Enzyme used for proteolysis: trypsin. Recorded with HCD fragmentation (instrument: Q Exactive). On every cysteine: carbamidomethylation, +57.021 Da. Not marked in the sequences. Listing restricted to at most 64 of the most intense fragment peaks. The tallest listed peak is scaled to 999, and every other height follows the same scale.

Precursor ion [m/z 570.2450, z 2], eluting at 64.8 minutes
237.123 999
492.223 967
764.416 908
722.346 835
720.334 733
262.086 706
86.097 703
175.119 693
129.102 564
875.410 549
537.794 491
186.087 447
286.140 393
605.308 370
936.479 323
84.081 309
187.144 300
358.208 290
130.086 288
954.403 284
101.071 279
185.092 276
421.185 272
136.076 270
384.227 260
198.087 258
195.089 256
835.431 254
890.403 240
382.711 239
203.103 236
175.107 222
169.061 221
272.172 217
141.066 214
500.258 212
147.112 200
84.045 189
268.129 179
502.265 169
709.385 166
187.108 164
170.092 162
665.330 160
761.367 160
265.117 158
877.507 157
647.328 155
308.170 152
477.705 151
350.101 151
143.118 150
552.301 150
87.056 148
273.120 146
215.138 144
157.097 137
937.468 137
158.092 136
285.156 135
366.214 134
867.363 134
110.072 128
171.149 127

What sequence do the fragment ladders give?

From precursor m/z 570.2450 and charge 2+, the neutral mass comes to 1138.475 Da.

Stepping through the y ions from the C-terminus, beginning from water plus a proton (19.018):
y1 175.119: +156.101 = R
y3 421.185: +246.066 = a gap that may be D + M (this step gives no order)
y4 492.223: +71.038 = A
y5 605.308: +113.085 = L/I
y6 720.334: +115.026 = D
y7 867.363: +147.029 = M(+15.99)
y8 954.403: +87.040 = S
Taking the last y ion from MH+ leaves 185.08 = a gap that may be A + N, or G + Q (this step gives no order)

b ladder, read from the N-terminal end, beginning with a proton (1.007):
b2 186.087: +185.080 = a gap that may be A + N, or G + Q (this step gives no order)
b3 273.120: +87.033 = S

Combined: [185.080 Da]SM[+15.9949]DLA[246.066 Da]R. These steps give only the mass of each gap. I and L are not distinguished.

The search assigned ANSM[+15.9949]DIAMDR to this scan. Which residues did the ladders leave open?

185.080 = AN (calculated 185.080)
246.066 = MD (calculated 246.067)
Total: 1138.475 Da calculated, 1138.475 Da from the precursor.

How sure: 99%
What each peak is: 175.119 (y1), 421.185 (y3), 492.223 (y4), 605.308 (y5), 720.334 (y6), 867.363 (y7), 954.403 (y8), 477.705 (y8 2+), 186.087 (b2), 273.120 (b3), 890.403 (y8-CH4SO), 169.061 (b2-NH3), 158.092 (a2), 350.101 (int. SM[+15.9949]D), 86.097 (imm L/I), 87.056 (imm N)